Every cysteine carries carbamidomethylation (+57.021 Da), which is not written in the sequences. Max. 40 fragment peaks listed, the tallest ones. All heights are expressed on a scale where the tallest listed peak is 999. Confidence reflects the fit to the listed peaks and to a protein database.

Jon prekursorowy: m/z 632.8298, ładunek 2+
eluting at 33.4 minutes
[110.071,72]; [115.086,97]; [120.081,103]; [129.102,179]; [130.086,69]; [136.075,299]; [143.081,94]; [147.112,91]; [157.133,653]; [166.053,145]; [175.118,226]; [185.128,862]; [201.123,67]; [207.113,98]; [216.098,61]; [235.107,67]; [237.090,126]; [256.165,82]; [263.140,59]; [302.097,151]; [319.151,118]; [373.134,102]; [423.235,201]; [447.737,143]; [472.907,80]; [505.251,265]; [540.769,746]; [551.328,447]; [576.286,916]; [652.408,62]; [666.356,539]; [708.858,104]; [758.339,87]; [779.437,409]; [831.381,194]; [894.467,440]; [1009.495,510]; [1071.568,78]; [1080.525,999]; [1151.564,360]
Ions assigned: 175.118: y(1) +R, 423.235: y(3) +TF, 551.328: y(4) +K, 666.356: y(5) +D, 779.437: y(6) +I, 894.467: y(7) +D, 447.737: y(7)++, 1009.495: y(8) +D, 505.251: y(8)++, 1080.525: y(9) +A, 540.769: y(9)++, 1151.564: y(10) +A, 576.286: y(10)++, 185.128: b(2) +IA, 256.165: b(3) +A, 157.133: a(2), 115.086: int. AA-CO, 143.081: int. AA, 302.097: int. ADD, 373.134: int. AADD, 120.081: imm(F)
Sequence: IAADDIDKTFR
Certainty: firm
Modified residues: none
Explained intensity: 80%
Bonds covered: 9 of 10
Protein match: allantoicase (SMACR_02497, A0A8S8ZGK0)
Organism: Sordaria macrospora

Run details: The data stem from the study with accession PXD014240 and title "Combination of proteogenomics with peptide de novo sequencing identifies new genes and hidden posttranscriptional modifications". Material from Sordaria macrospora was analysed. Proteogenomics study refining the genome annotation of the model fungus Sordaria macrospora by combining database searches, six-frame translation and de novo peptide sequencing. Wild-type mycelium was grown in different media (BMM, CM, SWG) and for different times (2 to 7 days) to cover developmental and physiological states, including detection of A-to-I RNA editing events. Conditions of this sample: strain: R19027 (wild type); genotype: wild type; genome: PRJNA391581; material: mycelium; time: 7 days; medium: BMM liquid medium; method: trypsin digestion, pH 8. Peptides were produced with trypsin as the protease.